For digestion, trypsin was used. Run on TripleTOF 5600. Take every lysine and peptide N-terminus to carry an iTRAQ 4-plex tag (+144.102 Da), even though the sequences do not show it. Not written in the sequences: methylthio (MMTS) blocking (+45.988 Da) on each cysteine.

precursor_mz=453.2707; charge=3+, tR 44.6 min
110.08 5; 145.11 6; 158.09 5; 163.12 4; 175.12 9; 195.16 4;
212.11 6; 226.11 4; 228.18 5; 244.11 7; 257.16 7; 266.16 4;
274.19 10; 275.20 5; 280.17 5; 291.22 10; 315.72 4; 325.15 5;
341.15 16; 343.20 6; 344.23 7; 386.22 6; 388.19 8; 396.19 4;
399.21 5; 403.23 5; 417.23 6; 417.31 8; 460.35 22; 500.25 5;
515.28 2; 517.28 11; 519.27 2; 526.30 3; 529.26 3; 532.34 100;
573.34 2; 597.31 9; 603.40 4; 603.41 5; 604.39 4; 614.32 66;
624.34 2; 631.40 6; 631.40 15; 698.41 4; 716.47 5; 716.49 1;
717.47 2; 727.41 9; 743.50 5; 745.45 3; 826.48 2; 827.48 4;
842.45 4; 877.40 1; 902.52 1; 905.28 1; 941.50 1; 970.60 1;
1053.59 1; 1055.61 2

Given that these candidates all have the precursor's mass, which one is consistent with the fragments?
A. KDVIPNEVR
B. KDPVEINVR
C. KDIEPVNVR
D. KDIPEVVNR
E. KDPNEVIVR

Answer: A, KDVIPNEVR. How many b and y ions does each candidate match? 11 for A, 6 for B, 6 for C, 5 for D and 6 for E.

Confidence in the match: confident, 99%
Ions assigned: tag ion (145.11); y1-NH3 (158.09); y1 (175.12); y2-NH3 (257.16); y2 (274.19); internal PNE (341.15); y3 (403.23); b1 (417.31); y4-NH3 (500.25); y4 (517.28); b2 (532.34); y5-NH3 (597.31); a3 (603.41); y5 (614.32); b3 (631.40); y6 (727.41); y7 (826.48); y8 (941.50)